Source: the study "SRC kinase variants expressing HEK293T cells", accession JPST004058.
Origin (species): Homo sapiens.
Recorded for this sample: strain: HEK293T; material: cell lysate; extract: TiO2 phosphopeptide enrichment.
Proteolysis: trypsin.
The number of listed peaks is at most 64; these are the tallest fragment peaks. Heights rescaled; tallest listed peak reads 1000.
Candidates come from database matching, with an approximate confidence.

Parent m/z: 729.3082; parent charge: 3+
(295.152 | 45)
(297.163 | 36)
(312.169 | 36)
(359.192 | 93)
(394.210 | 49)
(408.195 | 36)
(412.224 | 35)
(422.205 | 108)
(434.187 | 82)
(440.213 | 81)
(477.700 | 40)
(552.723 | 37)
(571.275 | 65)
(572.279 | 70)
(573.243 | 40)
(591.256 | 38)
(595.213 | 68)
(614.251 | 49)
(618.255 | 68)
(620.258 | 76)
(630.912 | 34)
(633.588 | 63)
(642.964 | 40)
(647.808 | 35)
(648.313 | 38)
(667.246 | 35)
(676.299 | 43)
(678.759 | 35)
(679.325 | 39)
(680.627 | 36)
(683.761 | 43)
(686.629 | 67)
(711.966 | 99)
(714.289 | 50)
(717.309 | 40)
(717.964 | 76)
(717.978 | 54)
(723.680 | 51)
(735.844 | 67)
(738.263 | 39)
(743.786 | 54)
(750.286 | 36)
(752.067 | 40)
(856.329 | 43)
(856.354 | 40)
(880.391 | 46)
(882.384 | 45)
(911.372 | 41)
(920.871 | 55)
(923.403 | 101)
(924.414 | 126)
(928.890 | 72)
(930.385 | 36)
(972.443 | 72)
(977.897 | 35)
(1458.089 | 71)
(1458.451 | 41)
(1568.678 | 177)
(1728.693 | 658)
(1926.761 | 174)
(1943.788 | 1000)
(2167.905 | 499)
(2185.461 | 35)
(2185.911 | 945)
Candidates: {"ELSQC[+57.0215]NC[+57.0215]IDLSKS[+79.9663]PDPDK": "95%"}
PTMs: carbamidomethylation on C5, carbamidomethylation on C7 and phosphorylation on S13
Elemental formula: C85H141N24O37PS2
Precursor error: -1.9 ppm
Share of listed intensity explained: 57%
Bonds covered: 9 of 17
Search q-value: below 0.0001
Species: Homo sapiens
Annotated peaks:
* 359.192 = y3
* 440.213 = b4-18
* 571.275 = y5
* 591.256 = y10(2+)
* 618.255 = b5
* 647.808 = y11(2+)
* 648.313 = y11(2+) iso1
* 714.289 = b6-18
* 735.844 = y13-98(2+)
* 738.263 = y6
* 856.329 = y14-17(2+)
* 923.403 = y16-98(2+)
* 928.890 = y15(2+)
* 1568.678 = y13
* 1728.693 = y14
* 1926.761 = y16-17
* 1943.788 = y16
* 2185.911 = precursor